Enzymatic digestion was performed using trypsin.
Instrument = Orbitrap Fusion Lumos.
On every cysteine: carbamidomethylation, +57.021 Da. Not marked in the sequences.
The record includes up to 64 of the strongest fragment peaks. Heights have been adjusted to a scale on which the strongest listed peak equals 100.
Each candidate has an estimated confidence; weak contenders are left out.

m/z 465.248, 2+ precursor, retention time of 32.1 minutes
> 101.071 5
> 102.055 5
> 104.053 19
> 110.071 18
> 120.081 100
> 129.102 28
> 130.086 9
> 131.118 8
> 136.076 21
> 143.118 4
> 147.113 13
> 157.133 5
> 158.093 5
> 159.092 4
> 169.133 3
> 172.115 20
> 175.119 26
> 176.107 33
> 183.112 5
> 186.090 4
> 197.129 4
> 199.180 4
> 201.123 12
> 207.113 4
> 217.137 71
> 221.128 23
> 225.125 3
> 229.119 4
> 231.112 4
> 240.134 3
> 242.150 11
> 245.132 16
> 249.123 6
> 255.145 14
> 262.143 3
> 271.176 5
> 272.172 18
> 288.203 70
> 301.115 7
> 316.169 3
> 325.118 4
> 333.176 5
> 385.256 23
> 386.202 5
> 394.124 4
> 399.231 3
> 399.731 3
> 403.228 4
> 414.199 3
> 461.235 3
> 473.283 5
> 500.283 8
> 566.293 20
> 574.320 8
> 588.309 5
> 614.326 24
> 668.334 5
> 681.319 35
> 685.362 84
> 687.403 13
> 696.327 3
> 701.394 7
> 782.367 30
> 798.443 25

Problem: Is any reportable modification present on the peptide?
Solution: Nope.

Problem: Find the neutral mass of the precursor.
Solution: The neutral mass is 928.481 Da, from (m/z − 1.00728) × 2.

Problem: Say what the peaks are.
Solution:
- y1, 175.119
- y2, 272.172
- y3, 385.256
- y4, 500.283
- y5, 614.326
- y6, 685.362
- y7, 798.443
- y7++, 399.731
- b2, 245.132
- b3, 316.169
- y1-NH3, 158.093
- y2-NH3, 255.145
- y6-NH3, 668.334
- a2, 217.137
- internal AND, 301.115
- internal LAND, 414.199
- M immonium, 104.053

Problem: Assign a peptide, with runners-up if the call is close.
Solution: MLANDIPR - confident, 99%

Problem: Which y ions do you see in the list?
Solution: y1, y2, y3, y4, y5, y6 and y7.

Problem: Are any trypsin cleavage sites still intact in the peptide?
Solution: Missed sites: 0.